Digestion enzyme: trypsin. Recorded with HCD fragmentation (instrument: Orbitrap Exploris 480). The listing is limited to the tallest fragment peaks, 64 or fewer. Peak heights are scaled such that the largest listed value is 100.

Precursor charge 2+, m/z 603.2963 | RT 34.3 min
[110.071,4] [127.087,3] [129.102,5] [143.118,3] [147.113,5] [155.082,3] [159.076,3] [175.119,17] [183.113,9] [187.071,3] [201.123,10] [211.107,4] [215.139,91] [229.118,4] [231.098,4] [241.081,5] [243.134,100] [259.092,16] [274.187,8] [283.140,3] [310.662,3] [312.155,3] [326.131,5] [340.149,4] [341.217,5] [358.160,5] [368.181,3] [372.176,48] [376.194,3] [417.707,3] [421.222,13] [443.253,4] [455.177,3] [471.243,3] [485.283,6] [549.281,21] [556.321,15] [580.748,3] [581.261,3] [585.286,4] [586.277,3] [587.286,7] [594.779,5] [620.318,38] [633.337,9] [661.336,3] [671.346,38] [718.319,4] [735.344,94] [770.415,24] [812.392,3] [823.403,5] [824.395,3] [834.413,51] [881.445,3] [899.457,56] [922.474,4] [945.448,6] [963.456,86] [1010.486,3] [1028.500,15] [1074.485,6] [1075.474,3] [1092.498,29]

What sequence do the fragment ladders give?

The neutral mass of the precursor (m/z 603.2963, 2+) is 1204.578 Da.

Beginning at water plus a proton (19.018), read the y ions from the C-terminus:
y1 175.119: +156.101 = R
y2 274.187: +99.068 = V
y3 421.222: +147.035 = M(+15.99)
y4 549.281: +128.059 = Q
y5 620.318: +71.037 = A
y6 735.344: +115.026 = D
y7 834.413: +99.069 = V
y8 963.456: +129.043 = E
y9 1092.498: +129.042 = E
Taking the last y ion from MH+ leaves 113.09 = L/I

b ions: N-terminus first, starting mass one proton (1.007):
b2 243.134: +242.127 = a gap consistent with E + L/I, or K + N
b3 372.176: +129.042 = E
b4 471.243: +99.067 = V
b5 586.277: +115.034 = D

The spectrum matches IEEVDAQM(+15.99)VR, whose calculated mass is 1204.576 Da. Caveat: nothing in these steps tells L from I.

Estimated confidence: near certain, 99%
Peak annotations:
internal DA-CO	159.076
y1	175.119
internal DA	187.071
internal EV-CO	201.123
internal EV-H2O	211.107
a2	215.139
internal EV	229.118
internal EE-CO	231.098
internal EE-H2O	241.081
b2	243.134
internal EE	259.092
y2	274.187
y5^2	310.662
internal EEV-H2O	340.149
internal EEV	358.160
b3	372.176
y7^2	417.707
y3	421.222
a4	443.253
b4	471.243
y4-CH4SO	485.283
y4	549.281
y5-CH4SO	556.321
b5	586.277
precursor-NH3^2	594.779
y5	620.318
y6-CH4SO	671.346
y6-NH3	718.319
y6	735.344
y7-CH4SO	770.415
y7	834.413
y8-CH4SO	899.457
y8-H2O	945.448
y8	963.456
y9-CH4SO	1028.500
y9-H2O	1074.485
y9-NH3	1075.474
y9	1092.498